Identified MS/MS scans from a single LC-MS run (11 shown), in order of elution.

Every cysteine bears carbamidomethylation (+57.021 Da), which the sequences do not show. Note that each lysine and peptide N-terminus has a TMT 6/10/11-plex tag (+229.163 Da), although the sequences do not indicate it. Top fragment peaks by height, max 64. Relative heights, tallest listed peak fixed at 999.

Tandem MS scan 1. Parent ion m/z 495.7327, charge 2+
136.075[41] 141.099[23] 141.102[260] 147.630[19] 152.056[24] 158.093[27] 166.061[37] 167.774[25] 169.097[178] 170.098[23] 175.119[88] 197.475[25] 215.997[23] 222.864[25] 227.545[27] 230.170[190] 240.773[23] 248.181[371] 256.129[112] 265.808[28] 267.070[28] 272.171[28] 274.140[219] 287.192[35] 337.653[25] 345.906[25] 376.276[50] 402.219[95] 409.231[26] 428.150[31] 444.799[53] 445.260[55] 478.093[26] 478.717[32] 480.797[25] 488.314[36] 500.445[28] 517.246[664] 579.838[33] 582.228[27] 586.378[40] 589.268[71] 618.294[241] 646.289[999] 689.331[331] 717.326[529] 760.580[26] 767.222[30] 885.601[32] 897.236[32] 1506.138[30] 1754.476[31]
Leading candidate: GDDEAPAS
Estimated probability: 0.95
Alternative assignments: none in contention
Peak identities: 141.102 -> int AP-CO, 169.097 -> int AP, 230.170 -> cleaved tag, 256.129 -> y3-H2O, 274.140 -> y3, 287.192 -> b1, 402.219 -> b2, 517.246 -> b3, 618.294 -> a4, 646.289 -> b4, 689.331 -> a5, 717.326 -> b5

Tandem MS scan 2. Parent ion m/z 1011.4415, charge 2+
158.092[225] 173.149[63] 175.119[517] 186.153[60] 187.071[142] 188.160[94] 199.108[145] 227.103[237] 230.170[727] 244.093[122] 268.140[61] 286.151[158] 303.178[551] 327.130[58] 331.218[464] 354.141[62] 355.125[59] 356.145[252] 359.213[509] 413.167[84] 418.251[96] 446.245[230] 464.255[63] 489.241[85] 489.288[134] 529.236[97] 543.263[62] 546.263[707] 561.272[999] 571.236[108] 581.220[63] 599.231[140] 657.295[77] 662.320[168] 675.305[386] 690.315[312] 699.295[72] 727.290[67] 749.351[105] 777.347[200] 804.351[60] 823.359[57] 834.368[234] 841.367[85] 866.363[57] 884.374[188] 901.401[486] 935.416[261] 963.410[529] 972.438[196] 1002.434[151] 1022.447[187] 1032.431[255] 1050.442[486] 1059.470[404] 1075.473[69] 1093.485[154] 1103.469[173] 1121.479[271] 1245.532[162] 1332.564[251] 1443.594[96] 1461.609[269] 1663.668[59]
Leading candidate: ESDESGESAPEEGGEGAR
Estimated probability: 0.99
Alternative assignments: none in contention
Peak identities: 158.092 -> y1-NH3, 175.119 -> y1, 187.071 -> int GE, 199.108 -> int PE-CO, 227.103 -> int PE, 230.170 -> cleaved tag, 244.093 -> int EGG, 286.151 -> y3-NH3, 303.178 -> y3, 331.218 -> a1, 356.145 -> int PEE, 359.213 -> b1, 413.167 -> int PEEG, 418.251 -> a2, 446.245 -> b2, 489.241 -> y5, 529.236 -> y6-NH3, 543.263 -> b3-H2O, 546.263 -> y6, 561.272 -> b3, 599.231 -> int PEEGGE, 657.295 -> y7-H2O, 662.320 -> a4, 675.305 -> y7, 690.315 -> b4, 749.351 -> a5, 777.347 -> b5, 804.351 -> y8, 834.368 -> b6, 884.374 -> y9-NH3, 901.401 -> y9, 935.416 -> a7, 963.410 -> b7, 972.438 -> y10, 1002.434 -> p-H2O 2+, 1022.447 -> a8, 1032.431 -> b8-H2O, 1050.442 -> b8, 1059.470 -> y11, 1093.485 -> a9, 1103.469 -> b9-H2O, 1121.479 -> b9, 1245.532 -> y13, 1332.564 -> y14, 1443.594 -> y15-H2O, 1461.609 -> y15, 1663.668 -> y17

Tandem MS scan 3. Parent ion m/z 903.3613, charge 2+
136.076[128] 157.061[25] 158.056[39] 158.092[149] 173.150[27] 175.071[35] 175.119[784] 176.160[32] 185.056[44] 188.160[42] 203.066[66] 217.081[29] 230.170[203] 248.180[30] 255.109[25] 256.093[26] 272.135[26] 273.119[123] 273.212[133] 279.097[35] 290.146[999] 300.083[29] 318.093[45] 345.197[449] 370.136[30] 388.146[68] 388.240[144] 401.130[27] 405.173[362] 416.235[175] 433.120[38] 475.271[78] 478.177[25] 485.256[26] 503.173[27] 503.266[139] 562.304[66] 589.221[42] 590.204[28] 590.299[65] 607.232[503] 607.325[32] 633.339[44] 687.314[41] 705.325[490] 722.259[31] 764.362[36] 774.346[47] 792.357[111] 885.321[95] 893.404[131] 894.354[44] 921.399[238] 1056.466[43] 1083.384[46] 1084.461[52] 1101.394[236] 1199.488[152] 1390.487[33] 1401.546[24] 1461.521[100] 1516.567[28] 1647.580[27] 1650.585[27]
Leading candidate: DASSDSEYDSDDDR
Estimated probability: 0.99
Alternative assignments: none in contention
Peak identities: 136.076 -> imm Y, 157.061 -> int SS-H2O, 158.092 -> y1-NH3, 175.071 -> int SS, 175.119 -> y1, 185.056 -> int SD-H2O, 203.066 -> int SD, 217.081 -> int SE, 230.170 -> cleaved tag, 272.135 -> y2-H2O, 273.119 -> y2-NH3, 279.097 -> int YD, 290.146 -> y2, 300.083 -> int DSD-H2O, 318.093 -> int DSD, 345.197 -> b1, 388.146 -> y3-NH3, 388.240 -> a2, 405.173 -> y3, 416.235 -> b2, 433.120 -> int DSDD, 475.271 -> a3, 485.256 -> b3-H2O, 503.173 -> y4-NH3, 503.266 -> b3, 562.304 -> a4, 589.221 -> y5-H2O, 590.204 -> y5-NH3, 590.299 -> b4, 607.232 -> y5, 687.314 -> b5-H2O, 705.325 -> b5, 722.259 -> y6, 764.362 -> a6, 774.346 -> b6-H2O, 792.357 -> b6, 885.321 -> y7, 893.404 -> a7, 894.354 -> p-H2O 2+, 921.399 -> b7, 1056.466 -> a8, 1083.384 -> y9-H2O, 1084.461 -> b8, 1101.394 -> y9, 1199.488 -> b9, 1390.487 -> y12, 1401.546 -> b11, 1461.521 -> y13, 1516.567 -> b12

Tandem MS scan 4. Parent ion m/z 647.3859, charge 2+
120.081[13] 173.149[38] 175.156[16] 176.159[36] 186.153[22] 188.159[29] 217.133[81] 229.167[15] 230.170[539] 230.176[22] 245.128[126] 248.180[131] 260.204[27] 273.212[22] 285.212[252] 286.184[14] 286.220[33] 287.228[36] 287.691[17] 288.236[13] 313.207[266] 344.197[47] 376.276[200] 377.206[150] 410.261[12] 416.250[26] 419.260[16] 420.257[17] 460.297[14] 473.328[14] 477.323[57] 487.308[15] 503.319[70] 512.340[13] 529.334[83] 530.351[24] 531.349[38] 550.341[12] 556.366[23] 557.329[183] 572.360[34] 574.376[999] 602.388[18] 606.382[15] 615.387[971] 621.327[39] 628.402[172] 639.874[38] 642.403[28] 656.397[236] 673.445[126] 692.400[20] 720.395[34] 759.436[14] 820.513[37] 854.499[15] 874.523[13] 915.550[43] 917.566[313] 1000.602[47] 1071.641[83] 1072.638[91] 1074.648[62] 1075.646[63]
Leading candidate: M(+15.99)PFVPTK
Estimated probability: 0.99
Alternative assignments: none in contention
Peak identities: 120.081 -> imm F, 230.170 -> cleaved tag, 344.197 -> int PFV, 376.276 -> y1, 377.206 -> b1, 410.261 -> b2-CH4SO, 460.297 -> y2-NH3, 477.323 -> y2, 556.366 -> y3-H2O, 557.329 -> b3-CH4SO, 574.376 -> y3, 615.387 -> p-CH4SO 2+, 621.327 -> b3, 656.397 -> b4-CH4SO, 673.445 -> y4, 692.400 -> a4, 720.395 -> b4, 820.513 -> y5, 854.499 -> b6-CH4SO, 917.566 -> y6

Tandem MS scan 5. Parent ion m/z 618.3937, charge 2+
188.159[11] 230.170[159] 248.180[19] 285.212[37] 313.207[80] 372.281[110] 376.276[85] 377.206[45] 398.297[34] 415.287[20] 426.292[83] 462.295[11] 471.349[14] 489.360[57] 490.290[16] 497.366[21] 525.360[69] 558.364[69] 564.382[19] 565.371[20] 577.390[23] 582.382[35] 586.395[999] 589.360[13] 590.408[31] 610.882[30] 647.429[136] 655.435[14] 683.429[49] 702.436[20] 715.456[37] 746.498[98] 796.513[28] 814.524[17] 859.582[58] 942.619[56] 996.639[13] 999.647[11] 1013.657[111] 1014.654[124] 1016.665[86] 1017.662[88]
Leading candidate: M(+15.99)IVGTLK
Estimated probability: 0.99
Alternative assignments: none in contention
Peak identities: 230.170 -> cleaved tag, 376.276 -> y1, 377.206 -> b1, 426.292 -> b2-CH4SO, 462.295 -> a2, 471.349 -> y2-H2O, 489.360 -> y2, 490.290 -> b2, 525.360 -> b3-CH4SO, 582.382 -> b4-CH4SO, 586.395 -> p-CH4SO 2+, 589.360 -> b3, 590.408 -> y3, 647.429 -> y4, 683.429 -> b5-CH4SO, 746.498 -> y5, 796.513 -> b6-CH4SO, 859.582 -> y6

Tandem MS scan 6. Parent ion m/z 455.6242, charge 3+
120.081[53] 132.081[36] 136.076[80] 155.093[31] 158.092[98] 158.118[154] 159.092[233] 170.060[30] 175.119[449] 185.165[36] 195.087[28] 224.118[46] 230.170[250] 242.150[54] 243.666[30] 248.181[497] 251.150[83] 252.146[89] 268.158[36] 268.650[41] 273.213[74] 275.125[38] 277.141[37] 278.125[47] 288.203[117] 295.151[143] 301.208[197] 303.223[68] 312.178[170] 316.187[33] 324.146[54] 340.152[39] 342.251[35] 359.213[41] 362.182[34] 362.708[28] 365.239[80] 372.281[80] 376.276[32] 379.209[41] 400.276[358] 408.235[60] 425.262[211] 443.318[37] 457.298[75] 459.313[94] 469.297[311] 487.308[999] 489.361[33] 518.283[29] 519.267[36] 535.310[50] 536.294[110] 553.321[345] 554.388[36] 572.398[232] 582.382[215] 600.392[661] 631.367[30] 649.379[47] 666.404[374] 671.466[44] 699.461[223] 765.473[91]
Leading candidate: AVSLVLQLHR
Estimated probability: 0.99
Alternative assignments: none in contention
Peak identities: 158.092 -> y1-NH3, 175.119 -> y1, 230.170 -> cleaved tag, 242.150 -> int LQ, 251.150 -> int LH, 268.650 -> y4-NH3 2+, 273.213 -> a1, 295.151 -> y2-NH3, 301.208 -> b1, 312.178 -> y2, 372.281 -> a2, 379.209 -> int QLH, 400.276 -> b2, 408.235 -> y3-NH3, 425.262 -> y3, 459.313 -> a3, 469.297 -> b3-H2O, 487.308 -> b3, 535.310 -> y4-H2O, 536.294 -> y4-NH3, 553.321 -> y4, 572.398 -> a4, 582.382 -> b4-H2O, 600.392 -> b4, 649.379 -> y5-NH3, 666.404 -> y5, 671.466 -> a5, 699.461 -> b5, 765.473 -> y6

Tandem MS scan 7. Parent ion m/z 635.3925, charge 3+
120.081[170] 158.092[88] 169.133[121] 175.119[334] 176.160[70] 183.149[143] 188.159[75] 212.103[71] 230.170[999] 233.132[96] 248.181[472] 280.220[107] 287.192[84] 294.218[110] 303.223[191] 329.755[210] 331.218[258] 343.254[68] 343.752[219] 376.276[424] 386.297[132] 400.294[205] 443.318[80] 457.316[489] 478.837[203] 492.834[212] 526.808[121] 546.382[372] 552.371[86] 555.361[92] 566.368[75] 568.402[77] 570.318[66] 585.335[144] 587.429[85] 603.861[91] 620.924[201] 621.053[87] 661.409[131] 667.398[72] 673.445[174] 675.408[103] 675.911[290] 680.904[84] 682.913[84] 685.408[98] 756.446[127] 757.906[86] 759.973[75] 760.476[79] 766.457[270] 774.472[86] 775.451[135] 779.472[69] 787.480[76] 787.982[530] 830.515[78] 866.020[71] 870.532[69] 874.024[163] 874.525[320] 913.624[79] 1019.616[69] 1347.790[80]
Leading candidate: TPLGSALLRPNPVLAR
Estimated probability: 0.90
Alternative assignments: none in contention
Peak identities: 158.092 -> y1-NH3, 175.119 -> y1, 230.170 -> cleaved tag, 303.223 -> a1, 331.218 -> b1, 555.361 -> y5, 667.398 -> b5-H2O, 675.408 -> b11 2+, 685.408 -> b5, 756.446 -> b6, 766.457 -> y7, 787.480 -> y15 2+
Looks chimeric with: KVINAFNDGLK/3 at m/z 636.06, with 376.276 -> y1, 546.382 -> y3, 661.409 -> y4, 775.451 -> y5, 913.624 -> b4

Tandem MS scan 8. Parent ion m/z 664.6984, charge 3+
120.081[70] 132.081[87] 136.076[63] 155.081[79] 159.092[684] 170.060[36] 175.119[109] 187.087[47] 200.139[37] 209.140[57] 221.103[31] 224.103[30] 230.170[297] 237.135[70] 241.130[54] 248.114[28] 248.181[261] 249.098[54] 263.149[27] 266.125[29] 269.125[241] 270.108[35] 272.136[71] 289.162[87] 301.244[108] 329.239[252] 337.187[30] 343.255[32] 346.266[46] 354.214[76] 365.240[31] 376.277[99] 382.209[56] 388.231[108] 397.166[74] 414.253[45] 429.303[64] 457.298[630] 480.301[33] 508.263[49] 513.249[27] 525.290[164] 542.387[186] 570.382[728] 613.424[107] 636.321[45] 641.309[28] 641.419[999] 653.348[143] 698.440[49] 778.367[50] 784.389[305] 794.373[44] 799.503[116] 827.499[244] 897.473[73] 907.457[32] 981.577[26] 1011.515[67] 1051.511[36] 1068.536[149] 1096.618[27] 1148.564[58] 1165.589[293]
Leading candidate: VQLAWPGNIMQHVNR
Estimated probability: 0.99
Alternative assignments: none in contention
Peak identities: 155.081 -> int PG, 159.092 -> imm W, 175.119 -> y1, 209.140 -> int HV-CO, 230.170 -> cleaved tag, 237.135 -> int HV, 263.149 -> y4 2+, 266.125 -> int QH, 269.125 -> int PGN, 272.136 -> y2-NH3, 289.162 -> y2, 301.244 -> a1, 329.239 -> b1, 382.209 -> int PGNI, 388.231 -> y3, 397.166 -> int MQH, 429.303 -> a2, 457.298 -> b2, 508.263 -> y4-NH3, 513.249 -> int PGNIM, 525.290 -> y4, 542.387 -> a3, 570.382 -> b3, 613.424 -> a4, 636.321 -> y5-NH3, 641.309 -> int PGNIMQ, 641.419 -> b4, 653.348 -> y5, 784.389 -> y6, 799.503 -> a5, 827.499 -> b5, 897.473 -> y7, 981.577 -> b7, 1011.515 -> y8, 1051.511 -> y9-NH3, 1068.536 -> y9, 1148.564 -> y10-NH3, 1165.589 -> y10

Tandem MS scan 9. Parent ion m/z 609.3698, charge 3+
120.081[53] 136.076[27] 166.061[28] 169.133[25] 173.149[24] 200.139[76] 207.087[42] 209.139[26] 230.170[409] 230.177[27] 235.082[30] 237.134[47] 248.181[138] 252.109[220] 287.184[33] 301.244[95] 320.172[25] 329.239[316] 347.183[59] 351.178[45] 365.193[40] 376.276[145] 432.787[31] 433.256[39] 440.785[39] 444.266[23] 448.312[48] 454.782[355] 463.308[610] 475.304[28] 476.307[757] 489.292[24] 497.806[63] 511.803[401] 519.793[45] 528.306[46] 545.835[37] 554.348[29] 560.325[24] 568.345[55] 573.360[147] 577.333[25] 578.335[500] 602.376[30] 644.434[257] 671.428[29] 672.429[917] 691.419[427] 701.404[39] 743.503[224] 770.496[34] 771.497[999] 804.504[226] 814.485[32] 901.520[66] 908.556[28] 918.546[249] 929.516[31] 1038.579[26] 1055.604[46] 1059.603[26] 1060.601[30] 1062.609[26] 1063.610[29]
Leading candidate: VFPVVHNLLDSK
Estimated probability: 0.99
Alternative assignments: none in contention
Peak identities: 120.081 -> imm F, 209.139 -> int VH-CO, 230.170 -> cleaved tag, 237.134 -> int VH, 252.109 -> int HN, 301.244 -> a1, 329.239 -> b1, 351.178 -> int VHN, 365.193 -> int HNL, 376.276 -> y1, 433.256 -> int PVVH, 448.312 -> a2, 454.782 -> b6 2+, 463.308 -> y2, 476.307 -> b2, 511.803 -> b7 2+, 519.793 -> y7-NH3 2+, 528.306 -> y7 2+, 560.325 -> y3-H2O, 568.345 -> b8 2+, 573.360 -> b3, 578.335 -> y3, 644.434 -> a4, 672.429 -> b4, 691.419 -> y4, 743.503 -> a5, 771.497 -> b5, 804.504 -> y5, 901.520 -> y6-NH3, 908.556 -> b6, 918.546 -> y6, 1038.579 -> y7-NH3, 1055.604 -> y7

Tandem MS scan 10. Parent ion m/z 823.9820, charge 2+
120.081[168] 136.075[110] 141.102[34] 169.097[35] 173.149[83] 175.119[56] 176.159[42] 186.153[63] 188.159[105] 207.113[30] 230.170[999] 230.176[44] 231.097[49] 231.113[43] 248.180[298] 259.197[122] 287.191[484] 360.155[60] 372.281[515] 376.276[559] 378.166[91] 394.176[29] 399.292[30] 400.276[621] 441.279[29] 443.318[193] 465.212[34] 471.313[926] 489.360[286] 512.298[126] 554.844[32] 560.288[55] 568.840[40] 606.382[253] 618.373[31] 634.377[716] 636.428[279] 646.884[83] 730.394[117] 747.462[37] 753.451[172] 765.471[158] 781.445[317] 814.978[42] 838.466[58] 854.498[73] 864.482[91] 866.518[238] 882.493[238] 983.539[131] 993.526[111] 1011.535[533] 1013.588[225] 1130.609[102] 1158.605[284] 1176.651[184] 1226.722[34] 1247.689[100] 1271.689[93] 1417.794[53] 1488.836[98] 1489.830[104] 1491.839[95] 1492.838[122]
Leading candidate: GLAYFTEFLK
Estimated probability: 0.99
Alternative assignments: none in contention
Peak identities: 120.081 -> imm F, 136.075 -> imm Y, 230.170 -> cleaved tag, 231.097 -> int TE, 259.197 -> a1, 287.191 -> b1, 360.155 -> int FTE-H2O, 372.281 -> a2, 376.276 -> y1, 378.166 -> int FTE, 400.276 -> b2, 443.318 -> a3, 471.313 -> b3, 489.360 -> y2, 606.382 -> a4, 634.377 -> b4, 636.428 -> y3, 747.462 -> y4-H2O, 753.451 -> a5, 765.471 -> y4, 781.445 -> b5, 814.978 -> p-H2O 2+, 854.498 -> a6, 864.482 -> b6-H2O, 866.518 -> y5, 882.493 -> b6, 983.539 -> a7, 993.526 -> b7-H2O, 1011.535 -> b7, 1013.588 -> y6, 1130.609 -> a8, 1158.605 -> b8, 1176.651 -> y7, 1247.689 -> y8, 1271.689 -> b9

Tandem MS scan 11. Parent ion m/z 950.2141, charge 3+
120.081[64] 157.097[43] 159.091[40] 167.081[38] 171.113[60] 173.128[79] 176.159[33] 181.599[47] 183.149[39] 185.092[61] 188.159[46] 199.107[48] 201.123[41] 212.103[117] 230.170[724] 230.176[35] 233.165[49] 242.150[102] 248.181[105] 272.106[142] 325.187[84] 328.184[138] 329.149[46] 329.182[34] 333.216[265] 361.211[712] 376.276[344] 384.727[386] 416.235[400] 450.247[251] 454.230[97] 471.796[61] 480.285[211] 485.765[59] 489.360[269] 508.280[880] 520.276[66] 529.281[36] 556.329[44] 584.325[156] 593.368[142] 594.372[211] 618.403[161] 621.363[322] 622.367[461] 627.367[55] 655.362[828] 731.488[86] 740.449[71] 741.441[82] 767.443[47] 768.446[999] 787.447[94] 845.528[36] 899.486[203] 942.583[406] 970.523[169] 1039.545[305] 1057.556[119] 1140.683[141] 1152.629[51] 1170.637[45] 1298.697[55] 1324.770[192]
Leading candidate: ADPAALMASLQLLPSPTPNLEIK
Estimated probability: 0.99
Alternative assignments: none in contention
Peak identities: 157.097 -> int PS-CO, 167.081 -> int PS-H2O, 171.113 -> int PT-CO, 173.128 -> int SL-CO, 185.092 -> int PS, 199.107 -> int PT, 201.123 -> int SL, 212.103 -> int PN, 230.170 -> cleaved tag, 242.150 -> int LQ, 325.187 -> int PNL, 329.182 -> int SLQ, 376.276 -> y1, 416.235 -> b2, 454.230 -> int PNLE, 471.796 -> y6 2+, 489.360 -> y2, 556.329 -> a4, 584.325 -> b4, 618.403 -> y3, 627.367 -> a5, 655.362 -> b5, 731.488 -> y4, 740.449 -> a6, 768.446 -> b6, 845.528 -> y5, 899.486 -> b7, 942.583 -> y6, 970.523 -> b8, 1039.545 -> b9-H2O, 1057.556 -> b9, 1140.683 -> y8, 1152.629 -> b10-H2O, 1170.637 -> b10, 1298.697 -> b11, 1324.770 -> y10

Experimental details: The biological source of the sample is Rattus norvegicus. Experimental condition: material: whole brain. enzyme=trypsin. Instrument: Orbitrap Fusion, HCD.